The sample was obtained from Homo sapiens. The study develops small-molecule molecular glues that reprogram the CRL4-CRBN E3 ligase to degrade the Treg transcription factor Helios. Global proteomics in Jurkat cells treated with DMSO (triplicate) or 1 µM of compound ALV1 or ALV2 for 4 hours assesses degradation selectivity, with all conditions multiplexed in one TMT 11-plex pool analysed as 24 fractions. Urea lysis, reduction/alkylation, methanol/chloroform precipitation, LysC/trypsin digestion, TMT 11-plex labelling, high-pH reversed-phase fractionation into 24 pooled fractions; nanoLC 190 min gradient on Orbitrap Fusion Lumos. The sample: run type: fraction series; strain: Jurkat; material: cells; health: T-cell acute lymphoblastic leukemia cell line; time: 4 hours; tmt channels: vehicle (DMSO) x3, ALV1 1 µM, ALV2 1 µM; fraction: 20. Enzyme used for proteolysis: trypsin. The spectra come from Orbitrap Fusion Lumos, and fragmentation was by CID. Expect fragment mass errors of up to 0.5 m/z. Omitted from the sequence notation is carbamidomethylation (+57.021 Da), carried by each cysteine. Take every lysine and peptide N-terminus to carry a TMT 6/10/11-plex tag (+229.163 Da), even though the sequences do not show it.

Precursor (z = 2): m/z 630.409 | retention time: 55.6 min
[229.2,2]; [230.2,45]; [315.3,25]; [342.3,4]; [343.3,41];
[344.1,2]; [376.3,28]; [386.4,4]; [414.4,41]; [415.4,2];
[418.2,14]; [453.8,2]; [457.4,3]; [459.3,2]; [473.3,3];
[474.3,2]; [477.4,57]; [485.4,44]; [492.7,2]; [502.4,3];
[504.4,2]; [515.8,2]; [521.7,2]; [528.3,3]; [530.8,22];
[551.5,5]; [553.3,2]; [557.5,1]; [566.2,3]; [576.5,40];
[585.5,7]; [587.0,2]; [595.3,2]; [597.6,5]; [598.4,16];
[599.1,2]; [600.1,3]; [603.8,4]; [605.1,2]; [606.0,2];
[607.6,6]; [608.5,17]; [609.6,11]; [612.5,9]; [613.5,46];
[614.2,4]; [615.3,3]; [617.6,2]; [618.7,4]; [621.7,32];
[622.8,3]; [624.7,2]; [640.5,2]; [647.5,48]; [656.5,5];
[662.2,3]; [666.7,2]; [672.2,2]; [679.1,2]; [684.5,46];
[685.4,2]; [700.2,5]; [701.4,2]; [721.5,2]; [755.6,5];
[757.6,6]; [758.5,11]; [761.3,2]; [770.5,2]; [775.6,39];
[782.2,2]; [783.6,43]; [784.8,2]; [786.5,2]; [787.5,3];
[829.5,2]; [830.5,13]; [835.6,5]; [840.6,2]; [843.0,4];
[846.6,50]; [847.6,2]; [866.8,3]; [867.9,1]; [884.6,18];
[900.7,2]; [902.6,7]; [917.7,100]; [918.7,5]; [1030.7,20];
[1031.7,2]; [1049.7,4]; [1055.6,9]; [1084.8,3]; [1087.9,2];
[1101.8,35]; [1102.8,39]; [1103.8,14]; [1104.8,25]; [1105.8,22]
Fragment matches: a1 at 315.3; b1 at 343.3; y1 at 376.3; a2 at 386.4; b2 at 414.4; b2 M+1 at 415.4; a3 at 457.4; y2 at 477.4; b3 at 485.4; y3 at 576.5; a4 at 585.5; b4 at 613.5; precursor-H2O^2+ at 621.7; y4 at 647.5; a5 at 656.5; b5 at 684.5; b5 M+1 at 685.4; a6 at 755.6; y5-H2O at 757.6; y5-NH3 at 758.5; y5 at 775.6; b6 at 783.6; b6 M+1 at 784.8; y6 at 846.6; y6 M+1 at 847.6; b7 at 884.6; y7 at 917.7; y7 M+1 at 918.7
Call: IAAQAVTK
Est. probability: 99%
Molecular formula: C51[13C]8H104N12[15N]2O15; Monoisotopic mass: 1258.8015 Da; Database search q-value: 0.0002; From protein: GTPase IMAP family member 7 (GIMAP7, Q8NHV1); Location: 38-45; Taxon: Homo sapiens; Order not fixed by the main ion series: none